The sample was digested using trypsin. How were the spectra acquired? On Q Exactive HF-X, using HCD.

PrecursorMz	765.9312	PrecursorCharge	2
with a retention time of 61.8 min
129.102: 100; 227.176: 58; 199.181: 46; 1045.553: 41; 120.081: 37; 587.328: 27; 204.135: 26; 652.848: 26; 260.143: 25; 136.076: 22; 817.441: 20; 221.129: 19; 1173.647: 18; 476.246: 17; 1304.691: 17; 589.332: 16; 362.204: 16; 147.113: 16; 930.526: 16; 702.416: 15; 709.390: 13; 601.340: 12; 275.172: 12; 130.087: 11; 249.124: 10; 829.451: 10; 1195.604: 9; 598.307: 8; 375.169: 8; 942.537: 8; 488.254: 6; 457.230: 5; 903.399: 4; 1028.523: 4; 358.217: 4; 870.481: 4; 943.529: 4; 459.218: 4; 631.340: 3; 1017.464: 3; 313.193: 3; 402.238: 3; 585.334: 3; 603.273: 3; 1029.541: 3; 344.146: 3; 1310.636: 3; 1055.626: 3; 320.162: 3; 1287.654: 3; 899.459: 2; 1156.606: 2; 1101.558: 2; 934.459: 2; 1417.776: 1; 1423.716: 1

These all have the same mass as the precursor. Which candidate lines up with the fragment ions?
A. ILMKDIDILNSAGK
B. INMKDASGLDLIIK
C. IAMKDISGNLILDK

A

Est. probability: 0.99
Fragment matches: y1-H2O+ (129.102); y1-NH3+ (130.087); y1+ (147.113); a2+ (199.181); y2+ (204.135); b2+ (227.176); internal-MK (260.143); y3+ (275.172); internal-DID (344.146); b3+ (358.217); y4+ (362.204); internal-MKD (375.169); internal-DIDI (457.230); y5-NH3+ (459.218); y5+ (476.246); internal-LMKD (488.254); b10++ (585.334); y11++ (587.328); y6+ (589.332); b5+ (601.340); y12++ (652.848); y7+ (702.416); y13++ (709.390); y8+ (817.441); b7+ (829.451); y9+ (930.526); b8+ (942.537); y10-NH3+ (1028.523); y10+ (1045.553); b9+ (1055.626); y11+ (1173.647); y12-NH3+ (1287.654); y12+ (1304.691); y13+ (1417.776)